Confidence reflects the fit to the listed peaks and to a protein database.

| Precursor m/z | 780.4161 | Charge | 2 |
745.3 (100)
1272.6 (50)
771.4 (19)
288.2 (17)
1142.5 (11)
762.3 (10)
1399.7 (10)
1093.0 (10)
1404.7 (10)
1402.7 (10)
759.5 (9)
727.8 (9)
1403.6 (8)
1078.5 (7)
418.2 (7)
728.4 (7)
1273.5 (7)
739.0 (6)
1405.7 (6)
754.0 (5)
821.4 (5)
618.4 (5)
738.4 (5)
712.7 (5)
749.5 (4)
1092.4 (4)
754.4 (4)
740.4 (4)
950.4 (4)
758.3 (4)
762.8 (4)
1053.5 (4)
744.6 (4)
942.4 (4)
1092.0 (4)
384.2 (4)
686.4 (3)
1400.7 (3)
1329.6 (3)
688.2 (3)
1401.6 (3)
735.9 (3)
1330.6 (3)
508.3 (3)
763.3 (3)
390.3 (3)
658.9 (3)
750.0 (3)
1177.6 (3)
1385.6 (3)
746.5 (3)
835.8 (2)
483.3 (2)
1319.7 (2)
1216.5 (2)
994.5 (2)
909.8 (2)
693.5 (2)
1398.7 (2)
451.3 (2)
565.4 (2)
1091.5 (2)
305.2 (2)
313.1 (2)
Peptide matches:
1. [TMTpro]-IAETSTSYDIR, 0.99
Mods: a TMTpro tag on the N-terminus | Matched intensity: 30% | Bond coverage: 6 of 10 | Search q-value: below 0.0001 | Species: Streptomyces formicae | Measured neutral mass: 1558.818 Da
Peak assignments: 288.2 is y2 | 390.3 is a1 | 418.2 is b1 | 618.4 is b3 | 754.4 is y6 | 771.4 is precursor-H2O 2+ | 942.4 is y8 | 994.5 is b7 | 1053.5 is y9-H2O | 1142.5 is y10 | 1272.6 is b9 | 1273.5 is b9 M+1 | 1385.6 is b10

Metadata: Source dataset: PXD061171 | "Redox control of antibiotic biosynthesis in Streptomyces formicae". The sample material stems from Streptomyces formicae. Experimental condition: material: whole-cell biomass; medium: SFM agar; time: 5 days growth. Enzymatic digestion was performed using trypsin. Spectra from Orbitrap Eclipse, fragmentation method CID. Fragment masses are of low resolution, good to about 0.5 m/z.